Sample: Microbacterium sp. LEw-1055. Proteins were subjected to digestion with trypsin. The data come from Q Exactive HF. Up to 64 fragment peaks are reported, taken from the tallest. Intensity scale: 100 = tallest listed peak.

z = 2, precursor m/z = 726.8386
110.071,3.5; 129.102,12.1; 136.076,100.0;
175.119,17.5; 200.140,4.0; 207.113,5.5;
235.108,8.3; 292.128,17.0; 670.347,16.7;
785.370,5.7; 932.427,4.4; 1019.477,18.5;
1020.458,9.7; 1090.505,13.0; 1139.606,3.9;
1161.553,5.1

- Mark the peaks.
  y1 +R = 175.12 | y6 = 670.35 | y7 +D = 785.37 | y8 +F = 932.43 | y9 +S = 1019.48 | y10 +A = 1090.51 | y11 +A = 1161.55 | b3 +GAY = 292.13 | internal AY-CO = 207.11 | internal AY = 235.11 | H immonium = 110.07 | Y immonium = 136.08

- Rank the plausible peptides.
  GAYAASFDMGGLHR 0.99

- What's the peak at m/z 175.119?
  m/z 175.119 is identified as y1, representing the last residue (R), charge 1+.

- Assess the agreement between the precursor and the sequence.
  Calc. m/z 726.8381, error +0.7 ppm.

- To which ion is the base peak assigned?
  It is Y immonium at m/z 136.076: the immonium ion of tyrosine.

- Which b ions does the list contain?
  b3.